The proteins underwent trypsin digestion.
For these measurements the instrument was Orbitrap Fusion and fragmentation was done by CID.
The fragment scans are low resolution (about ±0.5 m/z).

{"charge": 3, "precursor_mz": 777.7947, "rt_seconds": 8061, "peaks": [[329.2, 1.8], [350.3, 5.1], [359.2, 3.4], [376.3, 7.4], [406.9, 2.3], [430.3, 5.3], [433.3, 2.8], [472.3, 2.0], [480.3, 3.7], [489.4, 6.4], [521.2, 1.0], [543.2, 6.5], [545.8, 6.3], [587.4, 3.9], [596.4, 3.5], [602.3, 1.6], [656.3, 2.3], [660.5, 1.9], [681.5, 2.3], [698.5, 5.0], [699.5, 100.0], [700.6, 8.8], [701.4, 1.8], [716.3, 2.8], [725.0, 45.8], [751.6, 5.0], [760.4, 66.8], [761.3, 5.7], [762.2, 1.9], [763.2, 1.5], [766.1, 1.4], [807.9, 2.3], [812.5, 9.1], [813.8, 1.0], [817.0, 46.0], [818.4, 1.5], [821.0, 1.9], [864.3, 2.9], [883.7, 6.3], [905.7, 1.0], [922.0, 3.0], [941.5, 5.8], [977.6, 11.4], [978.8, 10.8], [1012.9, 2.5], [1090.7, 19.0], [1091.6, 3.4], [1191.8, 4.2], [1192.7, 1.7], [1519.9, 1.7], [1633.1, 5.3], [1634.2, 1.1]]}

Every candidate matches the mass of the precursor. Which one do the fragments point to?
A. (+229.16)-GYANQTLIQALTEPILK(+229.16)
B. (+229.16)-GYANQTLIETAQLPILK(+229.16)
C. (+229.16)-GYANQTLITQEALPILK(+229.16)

Candidate C, (+229.16)-GYANQTLITQEALPILK(+229.16). The counts of b and y ions that match are 13 for A, 16 for B and 19 for C.

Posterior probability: 99%
Explained peaks: y1 +K(+229.16) 376.3 | y2 +L 489.4 | y4 +PI 699.5 | y4(2+) 350.3 | y5 +L 812.5 | y5(2+) 406.9 | y6 +A 883.7 | y7 +E 1012.9 | y15(2+) 941.5 | b6 864.3 | b7 +L 977.6 | b8 +I 1090.7 | b8(2+) 545.8 | b9 +T 1191.8 | b9(2+) 596.4 | b11(2+) +QE 725.0 | b12 +A 1519.9 | b12(2+) 760.4 | b13 +L 1633.1 | b13(2+) 817.0 | b15(2+) +PI 922.0 | y4-H2O 681.5 | b9-H2O(2+) 587.4 | b12-H2O(2+) 751.6 | b13-H2O(2+) 807.9 | y4 13C 700.6 | b8 13C 1091.6 | b9 13C 1192.7 | b13 13C 1634.2